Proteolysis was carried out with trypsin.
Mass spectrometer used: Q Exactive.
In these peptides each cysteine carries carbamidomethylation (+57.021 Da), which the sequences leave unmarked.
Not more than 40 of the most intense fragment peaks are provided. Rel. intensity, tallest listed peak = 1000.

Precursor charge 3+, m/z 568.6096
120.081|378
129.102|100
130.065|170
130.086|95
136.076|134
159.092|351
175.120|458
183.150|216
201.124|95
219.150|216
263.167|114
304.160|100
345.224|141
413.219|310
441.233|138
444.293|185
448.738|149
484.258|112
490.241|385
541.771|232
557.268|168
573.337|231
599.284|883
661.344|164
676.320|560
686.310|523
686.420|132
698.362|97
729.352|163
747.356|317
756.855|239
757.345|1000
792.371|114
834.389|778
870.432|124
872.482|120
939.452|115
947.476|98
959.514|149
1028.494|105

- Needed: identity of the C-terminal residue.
  Arginine (R).

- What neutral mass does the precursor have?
  Subtract 1.00728 from the m/z and multiply the result by 3: 1702.807 Da.

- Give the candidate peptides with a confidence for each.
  {"EREAAEALSAWWER": "99%"}

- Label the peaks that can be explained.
  imm(W) = 159.092, y1 = 175.120, LS internal = 201.124, y2 = 304.160, y3 = 490.241, b5 = 557.268, b11-17^2+ = 599.284, y4 = 676.320, b6 = 686.310, y5-18 = 729.352, y5 = 747.356, b7 = 757.345, y6 = 834.389, b8 = 870.432, b9-18 = 939.452, y7 = 947.476, b10 = 1028.494

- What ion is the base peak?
  Peak m/z 757.345 -> b7: the first 7 residues (EREAAEA), charge 1+.

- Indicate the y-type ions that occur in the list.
  y1, y2, y3, y4, y5, y6 and y7.

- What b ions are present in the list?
  b5, b6, b7, b8 and b10.

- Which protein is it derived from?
  site-specific DNA-methyltransferase (adenine-specific) (FRAAL4992, Q0RFV7), residues 542 to 555.